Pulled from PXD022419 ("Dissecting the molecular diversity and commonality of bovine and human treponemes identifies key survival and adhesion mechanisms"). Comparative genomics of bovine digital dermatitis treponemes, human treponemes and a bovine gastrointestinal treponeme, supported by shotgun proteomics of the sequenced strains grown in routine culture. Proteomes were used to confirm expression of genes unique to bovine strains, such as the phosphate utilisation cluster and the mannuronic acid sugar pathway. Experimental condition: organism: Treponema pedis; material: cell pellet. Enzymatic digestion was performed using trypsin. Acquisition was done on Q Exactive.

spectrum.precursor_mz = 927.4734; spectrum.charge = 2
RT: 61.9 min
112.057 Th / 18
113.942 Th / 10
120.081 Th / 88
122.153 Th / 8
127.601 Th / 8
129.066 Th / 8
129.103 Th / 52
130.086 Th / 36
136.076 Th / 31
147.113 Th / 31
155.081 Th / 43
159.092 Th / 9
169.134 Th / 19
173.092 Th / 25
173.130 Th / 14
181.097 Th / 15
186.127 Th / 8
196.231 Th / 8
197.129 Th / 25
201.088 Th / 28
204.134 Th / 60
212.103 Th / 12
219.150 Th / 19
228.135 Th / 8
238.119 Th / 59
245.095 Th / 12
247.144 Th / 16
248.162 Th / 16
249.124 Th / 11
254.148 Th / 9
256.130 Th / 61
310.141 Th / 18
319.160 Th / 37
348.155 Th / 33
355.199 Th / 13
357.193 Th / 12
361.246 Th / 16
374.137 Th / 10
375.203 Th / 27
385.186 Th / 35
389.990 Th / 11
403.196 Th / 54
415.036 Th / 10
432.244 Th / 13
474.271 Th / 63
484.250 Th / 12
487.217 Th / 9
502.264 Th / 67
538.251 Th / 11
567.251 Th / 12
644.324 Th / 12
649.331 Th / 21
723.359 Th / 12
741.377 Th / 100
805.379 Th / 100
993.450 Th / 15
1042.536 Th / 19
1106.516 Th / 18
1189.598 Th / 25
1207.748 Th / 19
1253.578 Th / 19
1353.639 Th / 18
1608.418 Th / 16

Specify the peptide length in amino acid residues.
Its length is 17 residues.

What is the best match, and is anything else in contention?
{"VPGTFVFLSTPM(ox)EIDGK": "99%"}

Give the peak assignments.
{"y13-H2O(2+)": 741.377, "y7": 805.379, "immonium F": 120.081, "b5": 502.264, "a5": 474.271, "int PGT": 256.130, "y2": 204.134, "int PGT-H2O": 238.119, "int PGTF": 403.196, "y1-H2O": 129.103, "y3": 319.160, "y1-NH3": 130.086, "y1": 147.113, "b2": 197.129, "int PGTFVF": 649.331, "a2": 169.134, "y10-CH4SO": 1042.536, "y9": 993.450, "b4": 355.199, "y4": 432.244, "y6-CH4SO": 644.324, "b5-H2O": 484.250, "int PM(ox)E": 374.137, "b3": 254.148}

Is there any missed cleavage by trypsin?
No missed sites.

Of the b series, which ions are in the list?
b2, b3, b4 and b5.

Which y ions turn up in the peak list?
y1, y2, y3, y4, y7 and y9.